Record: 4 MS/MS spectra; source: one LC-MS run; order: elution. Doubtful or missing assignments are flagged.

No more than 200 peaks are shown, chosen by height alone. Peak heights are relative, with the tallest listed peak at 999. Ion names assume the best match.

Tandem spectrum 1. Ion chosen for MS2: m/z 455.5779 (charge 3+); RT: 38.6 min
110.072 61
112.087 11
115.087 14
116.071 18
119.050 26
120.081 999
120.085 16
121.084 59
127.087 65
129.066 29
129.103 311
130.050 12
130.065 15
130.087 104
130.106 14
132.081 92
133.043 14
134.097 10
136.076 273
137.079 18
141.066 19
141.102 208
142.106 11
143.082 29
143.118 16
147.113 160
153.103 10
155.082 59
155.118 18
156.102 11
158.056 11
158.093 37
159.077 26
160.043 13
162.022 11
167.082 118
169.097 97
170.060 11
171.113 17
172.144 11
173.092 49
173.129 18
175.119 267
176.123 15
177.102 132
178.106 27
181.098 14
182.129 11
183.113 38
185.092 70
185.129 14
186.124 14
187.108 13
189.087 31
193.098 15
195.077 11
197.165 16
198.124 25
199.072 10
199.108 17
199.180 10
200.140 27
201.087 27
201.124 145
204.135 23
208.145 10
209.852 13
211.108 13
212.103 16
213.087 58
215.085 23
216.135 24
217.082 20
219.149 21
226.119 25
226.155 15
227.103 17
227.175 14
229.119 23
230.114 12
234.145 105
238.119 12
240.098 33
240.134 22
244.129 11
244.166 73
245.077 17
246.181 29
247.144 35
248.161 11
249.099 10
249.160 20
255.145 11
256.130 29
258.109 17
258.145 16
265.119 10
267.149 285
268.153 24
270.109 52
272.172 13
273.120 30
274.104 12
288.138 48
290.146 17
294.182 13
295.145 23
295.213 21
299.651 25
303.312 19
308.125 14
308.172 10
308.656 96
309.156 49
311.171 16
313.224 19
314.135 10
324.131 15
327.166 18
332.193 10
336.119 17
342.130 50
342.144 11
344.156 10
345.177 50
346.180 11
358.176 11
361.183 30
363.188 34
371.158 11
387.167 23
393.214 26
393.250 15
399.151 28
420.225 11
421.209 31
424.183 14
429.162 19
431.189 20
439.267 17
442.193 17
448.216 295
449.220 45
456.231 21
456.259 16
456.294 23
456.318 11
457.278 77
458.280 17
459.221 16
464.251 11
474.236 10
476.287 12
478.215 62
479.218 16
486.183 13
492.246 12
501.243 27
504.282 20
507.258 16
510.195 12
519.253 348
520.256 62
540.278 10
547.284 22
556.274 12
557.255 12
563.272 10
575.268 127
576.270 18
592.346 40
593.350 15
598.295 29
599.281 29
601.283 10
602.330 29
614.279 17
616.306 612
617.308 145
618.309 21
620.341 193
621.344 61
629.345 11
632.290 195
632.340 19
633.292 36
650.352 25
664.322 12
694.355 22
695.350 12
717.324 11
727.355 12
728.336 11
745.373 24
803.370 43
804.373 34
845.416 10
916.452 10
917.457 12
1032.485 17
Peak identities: y1-H2O at 129.103 | y1-NH3 at 130.087 | immonium Y at 136.076 | immonium Y isotope at 137.079 | y1 at 147.113 | a2 at 172.144 | y3-H2O++ at 173.092 | b2-H2O at 182.129 | b2-NH3 at 183.113 | b2 at 200.140 | y2-H2O at 216.135 | y2 at 234.145 | int. LSG-H2O at 240.134 | int. LSG at 258.145 | int. GPD at 270.109 | y5++ at 288.138 | b3-H2O at 295.213 | int. SGY at 308.125 | b3 at 313.224 | int. PDE at 342.130 | y3-H2O at 345.177 | y3-H2O isotope at 346.180 | y3 at 363.188 | int. GPDE at 399.151 | int. LSGY at 421.209 | int. PDES at 429.162 | b5-H2O at 439.267 | b5 at 457.278 | b5 isotope at 458.280 | y4 at 478.215 | y4 isotope at 479.218 | y5-H2O at 557.255 | y5 at 575.268 | y5 isotope at 576.270 | a6 at 592.346 | a6 isotope at 593.350 | b6-H2O at 602.330 | y6-H2O at 614.279 | b6 at 620.341 | b6 isotope at 621.344 | y6 at 632.290 | y6 isotope at 633.292 | y7 at 745.373
First choice: KALSGYLGPDESK, more likely than not, 75%
Precursor neutral mass: 1363.712 Da

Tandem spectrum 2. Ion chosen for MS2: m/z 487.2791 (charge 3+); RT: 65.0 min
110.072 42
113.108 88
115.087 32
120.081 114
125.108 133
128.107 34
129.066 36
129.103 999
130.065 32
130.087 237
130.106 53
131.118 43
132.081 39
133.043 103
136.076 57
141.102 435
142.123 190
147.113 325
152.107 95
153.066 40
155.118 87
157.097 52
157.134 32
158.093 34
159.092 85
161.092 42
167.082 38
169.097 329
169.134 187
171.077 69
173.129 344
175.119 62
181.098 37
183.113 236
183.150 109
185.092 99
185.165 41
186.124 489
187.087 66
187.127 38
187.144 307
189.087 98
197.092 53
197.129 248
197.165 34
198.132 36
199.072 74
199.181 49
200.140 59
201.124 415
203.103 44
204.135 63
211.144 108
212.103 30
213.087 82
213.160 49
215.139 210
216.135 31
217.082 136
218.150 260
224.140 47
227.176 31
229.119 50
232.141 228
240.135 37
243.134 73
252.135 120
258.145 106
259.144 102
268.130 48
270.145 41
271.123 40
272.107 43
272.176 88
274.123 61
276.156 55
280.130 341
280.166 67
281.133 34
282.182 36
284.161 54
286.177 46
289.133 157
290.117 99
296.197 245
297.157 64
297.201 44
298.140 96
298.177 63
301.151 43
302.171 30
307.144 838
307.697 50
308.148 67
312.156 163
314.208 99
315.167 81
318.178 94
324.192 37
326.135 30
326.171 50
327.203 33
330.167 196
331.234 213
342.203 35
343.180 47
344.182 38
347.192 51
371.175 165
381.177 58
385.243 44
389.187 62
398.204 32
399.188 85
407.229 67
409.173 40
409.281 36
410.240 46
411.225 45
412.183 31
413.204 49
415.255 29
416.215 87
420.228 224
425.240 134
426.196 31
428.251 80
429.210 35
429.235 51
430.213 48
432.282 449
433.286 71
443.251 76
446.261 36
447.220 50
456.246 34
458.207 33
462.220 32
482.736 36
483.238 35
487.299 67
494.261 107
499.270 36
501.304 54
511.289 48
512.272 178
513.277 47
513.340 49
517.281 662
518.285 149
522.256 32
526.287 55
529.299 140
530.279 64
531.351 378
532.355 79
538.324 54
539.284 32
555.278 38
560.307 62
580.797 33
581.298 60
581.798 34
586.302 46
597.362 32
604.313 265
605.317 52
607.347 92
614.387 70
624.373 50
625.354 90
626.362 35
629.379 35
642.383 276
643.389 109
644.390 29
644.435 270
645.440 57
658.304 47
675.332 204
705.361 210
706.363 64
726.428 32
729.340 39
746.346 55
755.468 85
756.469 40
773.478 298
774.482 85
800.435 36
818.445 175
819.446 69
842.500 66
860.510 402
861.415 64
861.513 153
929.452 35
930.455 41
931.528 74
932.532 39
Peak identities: y1-H2O at 129.103 | y1-NH3 at 130.087 | y1-H2O isotope at 130.106 | immonium C(cam) at 133.043 | y1 at 147.113 | a2 at 187.144 | b2-H2O at 197.129 | b2-H2O isotope at 198.132 | b2 at 215.139 | y4++ at 259.144 | int. SPL-H2O at 280.166 | int. LTS-H2O at 284.161 | y2-H2O at 289.133 | y2-NH3 at 290.117 | int. SPL at 298.177 | int. LTS at 302.171 | y2 at 307.144 | y2 isotope at 308.148 | b3-H2O at 326.171 | int. PLC[Carbamidomethyl] at 371.175 | int. TEK[Carbamidomethyl]-H2O at 398.204 | int. EK[Carbamidomethyl]I-H2O at 410.240 | int. ILTS at 415.255 | int. TEK[Carbamidomethyl] at 416.215 | y3 at 420.228 | int. EK[Carbamidomethyl]I at 428.251 | int. SPLC[Carbamidomethyl] at 458.207 | y4-H2O at 499.270 | a4 at 501.304 | b4-H2O at 511.289 | b4-NH3 at 512.272 | b4-NH3 isotope at 513.277 | int. K[Carbamidomethyl]ILT at 513.340 | y4 at 517.281 | y4 isotope at 518.285 | b4 at 529.299 | y5-H2O at 586.302 | y5 at 604.313 | y5 isotope at 605.317 | a5 at 614.387 | b5-H2O at 624.373 | b5-NH3 at 625.354 | b5-NH3 isotope at 626.362 | b5 at 642.383 | b5 isotope at 643.389 | b5 2nd isotope at 644.390 | y6 at 705.361 | y6 isotope at 706.363 | b6 at 755.468 | b6 isotope at 756.469 | y7-H2O at 800.435 | y7 at 818.445 | y7 isotope at 819.446 | y8 at 931.528 | y8 isotope at 932.532
First choice: LTEK[Carbamidomethyl]ILTSPLC[Carbamidomethyl]K, more likely than not, 65%; LTE[Carbamidomethyl]KILTSPLC[Carbamidomethyl]K, less likely, 10%
Positional isomers that this scan does not fully resolve.
Precursor neutral mass: 1458.815 Da

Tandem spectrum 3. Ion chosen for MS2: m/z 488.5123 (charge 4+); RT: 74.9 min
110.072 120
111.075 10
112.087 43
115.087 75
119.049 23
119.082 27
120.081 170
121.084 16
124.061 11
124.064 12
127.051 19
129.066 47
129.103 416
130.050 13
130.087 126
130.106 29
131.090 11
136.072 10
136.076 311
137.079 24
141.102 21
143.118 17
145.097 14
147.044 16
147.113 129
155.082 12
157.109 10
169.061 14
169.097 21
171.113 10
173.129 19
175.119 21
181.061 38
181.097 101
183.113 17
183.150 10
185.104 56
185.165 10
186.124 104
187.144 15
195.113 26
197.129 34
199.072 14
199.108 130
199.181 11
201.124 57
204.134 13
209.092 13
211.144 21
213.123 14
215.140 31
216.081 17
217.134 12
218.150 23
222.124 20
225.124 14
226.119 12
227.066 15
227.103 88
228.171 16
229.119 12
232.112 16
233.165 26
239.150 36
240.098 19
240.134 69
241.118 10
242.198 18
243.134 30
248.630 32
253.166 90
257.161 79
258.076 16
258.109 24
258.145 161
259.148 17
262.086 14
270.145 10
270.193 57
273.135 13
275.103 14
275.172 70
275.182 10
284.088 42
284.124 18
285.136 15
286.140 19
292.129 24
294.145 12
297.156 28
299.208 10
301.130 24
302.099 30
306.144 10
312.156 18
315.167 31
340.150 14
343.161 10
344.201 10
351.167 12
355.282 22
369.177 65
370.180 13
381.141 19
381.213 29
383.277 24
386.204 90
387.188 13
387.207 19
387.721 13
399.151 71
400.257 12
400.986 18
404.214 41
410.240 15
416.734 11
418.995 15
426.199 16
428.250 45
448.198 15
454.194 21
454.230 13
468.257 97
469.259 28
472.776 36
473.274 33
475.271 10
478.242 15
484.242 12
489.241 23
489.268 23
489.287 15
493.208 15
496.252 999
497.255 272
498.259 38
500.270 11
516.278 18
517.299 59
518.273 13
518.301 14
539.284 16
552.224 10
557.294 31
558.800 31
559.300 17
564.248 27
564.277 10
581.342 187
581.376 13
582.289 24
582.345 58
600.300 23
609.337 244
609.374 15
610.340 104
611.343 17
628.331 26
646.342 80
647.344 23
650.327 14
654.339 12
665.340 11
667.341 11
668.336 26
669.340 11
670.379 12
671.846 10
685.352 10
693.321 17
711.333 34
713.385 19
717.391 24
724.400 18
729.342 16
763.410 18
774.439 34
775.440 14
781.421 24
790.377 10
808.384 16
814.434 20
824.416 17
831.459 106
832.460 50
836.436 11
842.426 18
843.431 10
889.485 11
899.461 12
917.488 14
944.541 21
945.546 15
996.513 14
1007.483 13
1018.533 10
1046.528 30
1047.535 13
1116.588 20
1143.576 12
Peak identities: immonium R-NH3 at 112.087 | y1-H2O at 129.103 | y1-NH3 at 130.087 | y1-H2O isotope at 130.106 | y1-NH3 isotope at 131.090 | y1 at 147.113 | a2 at 199.072 | b2 at 227.066 | b4++ at 248.630 | y2-H2O at 257.161 | y2-NH3 at 258.145 | y2-NH3 isotope at 259.148 | y2 at 275.172 | int. EGD-H2O at 284.088 | int. PEG at 284.124 | int. GDL at 286.140 | int. GKE-H2O at 297.156 | int. LGK at 299.208 | int. EGD at 302.099 | a3 at 312.156 | int. GKE at 315.167 | b3 at 340.150 | int. GDLG at 343.161 | int. LRL at 383.277 | y3-H2O at 386.204 | y3-NH3 at 387.188 | y3-H2O isotope at 387.207 | y6++ at 387.721 | int. PEGD at 399.151 | y3 at 404.214 | int. LGKE at 428.250 | a4 at 468.257 | a4 isotope at 469.259 | y8++ at 472.776 | y8++ isotope at 473.274 | b4-H2O at 478.242 | b4 at 496.252 | b4 isotope at 497.255 | b4 2nd isotope at 498.259 | y4-NH3 at 500.270 | y4 at 517.299 | y4 isotope at 518.301 | y10++ at 558.800 | y10++ isotope at 559.300 | a5 at 581.342 | a5 isotope at 582.345 | b5 at 609.337 | b5 isotope at 610.340 | b5 2nd isotope at 611.343 | y5-H2O at 628.331 | y5 at 646.342 | y5 isotope at 647.344 | y12++ at 671.846 | y6 at 774.439 | y6 isotope at 775.440 | y7-NH3 at 814.434 | y7 at 831.459 | y7 isotope at 832.460 | y8 at 944.541 | y8 isotope at 945.546 | b9 at 1007.483 | y10 at 1116.588
First choice: ED[Dehydrated]LRLPEGDLGKEIEQK, less likely, 30%; EDLRLPE[Dehydrated]GDLGKEIEQK, less likely, 30%; E[Dehydrated]DLRLPEGDLGKEIEQK, less likely, 25%
Positional isomers that this scan does not fully resolve.
Precursor neutral mass: 1950.020 Da

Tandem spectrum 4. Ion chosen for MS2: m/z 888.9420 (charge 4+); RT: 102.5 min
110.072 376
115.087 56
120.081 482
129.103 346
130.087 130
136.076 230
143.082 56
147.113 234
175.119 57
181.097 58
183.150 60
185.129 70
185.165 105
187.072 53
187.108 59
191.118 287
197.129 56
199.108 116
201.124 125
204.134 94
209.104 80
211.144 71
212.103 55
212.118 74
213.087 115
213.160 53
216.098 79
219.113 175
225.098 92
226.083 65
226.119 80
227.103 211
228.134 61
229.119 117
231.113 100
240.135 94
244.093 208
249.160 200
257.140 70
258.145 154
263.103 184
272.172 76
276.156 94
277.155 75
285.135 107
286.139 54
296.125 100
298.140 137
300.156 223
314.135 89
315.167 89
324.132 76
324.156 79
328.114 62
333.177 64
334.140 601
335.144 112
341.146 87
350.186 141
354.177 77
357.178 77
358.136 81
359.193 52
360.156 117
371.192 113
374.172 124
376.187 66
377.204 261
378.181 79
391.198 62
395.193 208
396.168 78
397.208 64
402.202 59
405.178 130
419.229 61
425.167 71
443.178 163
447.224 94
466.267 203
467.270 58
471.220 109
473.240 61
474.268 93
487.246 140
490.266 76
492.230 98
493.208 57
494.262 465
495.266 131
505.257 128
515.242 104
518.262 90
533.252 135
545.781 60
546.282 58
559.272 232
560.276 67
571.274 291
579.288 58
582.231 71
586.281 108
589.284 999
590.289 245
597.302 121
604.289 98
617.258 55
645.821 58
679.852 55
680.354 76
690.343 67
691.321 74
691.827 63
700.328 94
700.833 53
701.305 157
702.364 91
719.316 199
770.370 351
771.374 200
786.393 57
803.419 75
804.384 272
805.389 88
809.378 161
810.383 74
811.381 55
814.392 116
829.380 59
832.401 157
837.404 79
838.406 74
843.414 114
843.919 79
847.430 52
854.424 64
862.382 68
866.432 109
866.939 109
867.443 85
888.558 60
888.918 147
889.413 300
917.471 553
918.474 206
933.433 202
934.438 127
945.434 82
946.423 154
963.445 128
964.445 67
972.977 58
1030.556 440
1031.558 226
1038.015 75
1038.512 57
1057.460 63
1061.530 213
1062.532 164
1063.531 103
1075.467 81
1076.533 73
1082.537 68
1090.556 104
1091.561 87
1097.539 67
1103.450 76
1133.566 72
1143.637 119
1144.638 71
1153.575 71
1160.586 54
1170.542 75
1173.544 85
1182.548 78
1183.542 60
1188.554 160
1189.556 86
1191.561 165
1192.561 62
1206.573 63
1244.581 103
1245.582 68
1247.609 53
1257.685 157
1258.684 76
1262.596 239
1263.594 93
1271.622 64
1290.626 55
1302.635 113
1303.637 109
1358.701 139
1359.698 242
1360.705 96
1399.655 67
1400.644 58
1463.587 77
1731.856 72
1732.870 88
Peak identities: immonium F at 120.081 | y1-H2O at 129.103 | y1-NH3 at 130.087 | immonium Y at 136.076 | y1 at 147.113 | y2-NH3 at 187.108 | a2 at 191.118 | y2 at 204.134 | b2 at 219.113 | int. PEA at 298.140 | int. DLA at 300.156 | y3-H2O at 315.167 | int. PPE at 324.156 | int. DPD at 328.114 | y3 at 333.177 | b3 at 334.140 | b3 isotope at 335.144 | int. NPE at 341.146 | int. PQQ at 354.177 | int. PEF at 374.172 | int. FDL at 376.187 | int. APPE at 395.193 | int. DLAP at 397.208 | a4 at 419.229 | int. DPDP at 425.167 | b4 at 447.224 | a5 at 490.266 | int. PPEAV at 494.262 | int. PPEAV isotope at 495.266 | b5 at 518.262 | y5 at 559.272 | y5 isotope at 560.276 | b6-H2O at 597.302 | y12++ at 679.852 | y12++ isotope at 680.354 | y7 at 770.370 | y7 isotope at 771.374 | y15++ at 866.432 | y15++ isotope at 866.939 | y15++ 2nd isotope at 867.443 | y8 at 933.433 | y8 isotope at 934.438 | y9 at 1061.530 | y9 isotope at 1062.532 | y9 2nd isotope at 1063.531 | b11-H2O at 1090.556 | b11-H2O isotope at 1091.561 | y10 at 1160.586 | y12 at 1358.701 | y12 isotope at 1359.698 | y12 2nd isotope at 1360.705 | y15 at 1731.856 | y15 isotope at 1732.870
First choice: AFDLAPPEAVPQQKDPDPEFPTVKYPNPEEGK at M+2, more likely than not, 75%; AFDLAPPEAVPQ[Deamidated]QKDPDPEFPTVKYPNPEEGK at M+1, less likely, 10%; AFDLAPPEAVPQQ[Deamidated]KDPDPEFPTVKYPNPEEGK at M+1, less likely, 5%
The 1 Da shift has two readings: isotope or deamidation.
Precursor neutral mass: 3551.739 Da (M+2 peak)

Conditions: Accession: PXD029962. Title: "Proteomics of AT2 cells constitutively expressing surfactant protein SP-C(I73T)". The sample analysed here came from Mus musculus. AT2 cells isolated, proteins extracted by MPLEx, reduced, alkylated, trypsin digested, C18 desalted; nanoLC (70 cm C18) on Q Exactive HF-X, data-dependent HCD, label-free. Digestion protease: trypsin. Peptide fragmentation: HCD.